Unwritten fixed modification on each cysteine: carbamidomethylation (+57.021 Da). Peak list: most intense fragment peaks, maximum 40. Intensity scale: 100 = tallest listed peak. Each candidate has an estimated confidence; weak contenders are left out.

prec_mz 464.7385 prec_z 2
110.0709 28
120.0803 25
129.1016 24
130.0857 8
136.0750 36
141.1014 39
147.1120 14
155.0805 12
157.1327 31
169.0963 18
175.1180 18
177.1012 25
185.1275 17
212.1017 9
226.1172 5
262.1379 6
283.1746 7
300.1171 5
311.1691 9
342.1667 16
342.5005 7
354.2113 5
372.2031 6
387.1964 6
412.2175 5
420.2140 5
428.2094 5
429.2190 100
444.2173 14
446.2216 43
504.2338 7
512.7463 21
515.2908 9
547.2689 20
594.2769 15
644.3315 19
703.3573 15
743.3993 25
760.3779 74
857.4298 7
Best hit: APGGVTPSDK
Est. probability: 0.99
PTMs: none | Chemical formula: C39H65N11O15 | Calculated mass: 927.4662 Da | Bond coverage: 7 of 9 | Source protein: Apoptosis regulator BAX-like (LOC116286506, A0A6P8H834) | Position in protein: 2-11 | Measured neutral mass: 927.462 Da | Order taken from the database: G4-V5, P7-S8
Peak annotations: [(129.1016, "y1-H2O"), (130.0857, "y1-NH3"), (141.1014, "a2"), (147.1120, "y1"), (155.0805, "internal PG"), (169.0963, "b2"), (212.1017, "internal PGG"), (226.1172, "b3"), (262.1379, "y2"), (300.1171, "internal PSD"), (311.1691, "internal PGGV"), (412.2175, "internal PGGVT"), (420.2140, "y9-H2O^2"), (428.2094, "y4-H2O"), (429.2190, "y9^2"), (446.2216, "y4"), (547.2689, "y5"), (703.3573, "y7"), (760.3779, "y8"), (857.4298, "y9")]

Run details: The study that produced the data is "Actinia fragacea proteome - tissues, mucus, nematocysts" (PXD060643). Source species: Actinia fragacea. Sample conditions: extract: SDT buffer protein extract, trypsin digest. Proteolytic enzyme: trypsin. Instrument: Q Exactive HF, HCD.